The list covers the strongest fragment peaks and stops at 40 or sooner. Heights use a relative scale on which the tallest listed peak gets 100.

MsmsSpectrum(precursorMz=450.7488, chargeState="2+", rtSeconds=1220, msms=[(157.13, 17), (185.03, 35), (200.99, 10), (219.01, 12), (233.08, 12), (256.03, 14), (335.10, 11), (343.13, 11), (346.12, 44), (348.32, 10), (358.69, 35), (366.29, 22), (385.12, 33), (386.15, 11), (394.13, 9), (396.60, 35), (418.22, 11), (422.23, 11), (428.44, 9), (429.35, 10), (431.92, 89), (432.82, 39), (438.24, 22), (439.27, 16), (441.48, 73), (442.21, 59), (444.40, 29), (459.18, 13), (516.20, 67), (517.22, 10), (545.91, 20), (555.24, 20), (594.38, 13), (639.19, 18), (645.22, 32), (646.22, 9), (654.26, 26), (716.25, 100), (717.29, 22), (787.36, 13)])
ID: LAAEGLGNR
Estimated confidence: firm, 99%
Other contenders: -
Modifications: none
Calculated monoisotopic mass: 899.4825 Da
Precursor error: +0.6 ppm
Explained intensity: 53%
Backbone bonds with an ion: 6 of 8
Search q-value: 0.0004
Neutral mass: 899.483 Da
Fragment ions:
| m/z | ion |
|---|---|
| 157.13 | a2 |
| 185.03 | b2 |
| 256.03 | b3 |
| 346.12 | y3 |
| 358.69 | y7(2+) |
| 385.12 | b4 |
| 386.15 | b4 isotope |
| 394.13 | y8(2+) |
| 441.48 | p-H2O(2+) |
| 459.18 | y4 |
| 516.20 | y5 |
| 517.22 | y5 isotope |
| 555.24 | b6 |
| 645.22 | y6 |
| 646.22 | y6 isotope |
| 716.25 | y7 |
| 717.29 | y7 isotope |
| 787.36 | y8 |

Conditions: The sample: run type: standard; material: synthetic tryptic peptide pool. MS/MS on Orbitrap Fusion ETD, fragmentation by CID. MS2 resolution: low (0.5 m/z tolerance). Material: synthetic peptides.